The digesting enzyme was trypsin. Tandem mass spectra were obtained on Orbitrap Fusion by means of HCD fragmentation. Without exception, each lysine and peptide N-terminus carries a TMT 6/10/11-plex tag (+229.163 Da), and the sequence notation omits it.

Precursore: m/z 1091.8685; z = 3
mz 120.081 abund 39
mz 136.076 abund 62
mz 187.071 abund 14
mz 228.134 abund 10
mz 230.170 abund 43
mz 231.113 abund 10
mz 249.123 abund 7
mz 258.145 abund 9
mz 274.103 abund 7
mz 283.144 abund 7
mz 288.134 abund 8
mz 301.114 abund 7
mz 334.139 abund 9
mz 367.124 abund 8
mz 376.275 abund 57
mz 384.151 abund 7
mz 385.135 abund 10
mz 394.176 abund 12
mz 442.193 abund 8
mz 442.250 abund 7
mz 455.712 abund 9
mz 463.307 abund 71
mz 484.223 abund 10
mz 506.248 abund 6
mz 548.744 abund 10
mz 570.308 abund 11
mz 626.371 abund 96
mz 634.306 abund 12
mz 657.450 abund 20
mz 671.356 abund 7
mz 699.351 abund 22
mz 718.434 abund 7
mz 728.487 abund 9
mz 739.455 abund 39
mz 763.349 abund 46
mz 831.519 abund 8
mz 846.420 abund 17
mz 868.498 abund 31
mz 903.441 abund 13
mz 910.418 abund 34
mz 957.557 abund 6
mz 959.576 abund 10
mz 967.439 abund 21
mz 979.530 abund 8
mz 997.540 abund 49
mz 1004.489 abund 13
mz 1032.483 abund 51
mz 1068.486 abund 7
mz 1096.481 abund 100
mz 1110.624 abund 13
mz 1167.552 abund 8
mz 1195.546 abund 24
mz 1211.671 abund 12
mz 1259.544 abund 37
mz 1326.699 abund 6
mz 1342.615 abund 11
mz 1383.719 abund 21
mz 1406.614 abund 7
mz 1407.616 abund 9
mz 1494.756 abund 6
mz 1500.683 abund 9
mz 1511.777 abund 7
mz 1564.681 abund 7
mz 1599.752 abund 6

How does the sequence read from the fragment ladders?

Given a precursor m/z of 1091.8685 and a charge of 3+, the neutral mass equals 3272.584 Da.

y series from the C-terminal end, starting value H2O + H+ (19.018):
y1 376.275: +357.257 = K(+229.16)
y2 463.307: +87.032 = S
y3 626.371: +163.064 = Y
y4 739.455: +113.084 = L/I
y5 868.498: +129.043 = E
y6 997.540: +129.042 = E
y7 1110.624: +113.084 = L/I
y8 1211.671: +101.047 = T
y9 1326.699: +115.028 = D
y10 1383.719: +57.020 = G
y11 1511.777: +128.058 = Q
MH+ minus the last y ion: 1761.81 = a gap (residues unknown)

b ladder from the N-terminus, baseline proton = 1.007:
b2 506.248: +505.241 = a gap that fits E + M(+15.99), after taking off the terminal +229.16 (order open)
b3 634.306: +128.058 = Q
b4 763.349: +129.043 = E
b5 910.418: +147.069 = F
b6 967.439: +57.021 = G
b7 1096.481: +129.042 = E
b8 1259.544: +163.063 = Y
b9 1406.614: +147.070 = F
b11 1564.681: +158.067 = a gap that fits A + S, or G + T (order open)

Between the cleavages of b 1564.681 and y 1511.777, by the precursor mass: 198.14 = tentatively V + V

Together the steps give <505.241>QEFGEYF<158.067><198.14>QGDTLEELYSK, with each open stretch written as its mass. Read L as L or I.

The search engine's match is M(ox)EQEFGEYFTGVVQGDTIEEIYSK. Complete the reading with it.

(tmt)-M(ox)E accounts for the 505.241 gap (calc. 505.241).
TG accounts for the 158.067 gap (calc. 158.069).
VV accounts for the 198.14 gap (calc. 198.137).
Total: 3272.584 Da calculated, 3272.584 Da from the precursor.

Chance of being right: 0.99
Ion assignments: 120.081 (immonium F), 136.076 (immonium Y), 187.071 (GE internal), 228.134 (VQ internal), 230.170 (cleaved tag), 231.113 (FT-18 internal), 249.123 (FT internal), 258.145 (TGV internal), 274.103 (GDT internal), 301.114 (QGD internal), 334.139 (EFG internal), 376.275 (y1), 442.250 (b2-64), 463.307 (y2), 506.248 (b2), 570.308 (b3-64), 626.371 (y3), 634.306 (b3), 699.351 (b4-64), 739.455 (y4), 763.349 (b4), 846.420 (b5-64), 868.498 (y5), 903.441 (b6-64), 910.418 (b5), 967.439 (b6), 979.530 (y6-18), 997.540 (y6), 1032.483 (b7-64), 1068.486 (a7), 1096.481 (b7), 1110.624 (y7), 1195.546 (b8-64), 1211.671 (y8), 1259.544 (b8), 1326.699 (y9), 1342.615 (b9-64), 1383.719 (y10), 1406.614 (b9), 1407.616 (b9 M+1), 1494.756 (y11-17), 1500.683 (b11-64), 1511.777 (y11), 1564.681 (b11), 1599.752 (b12-64)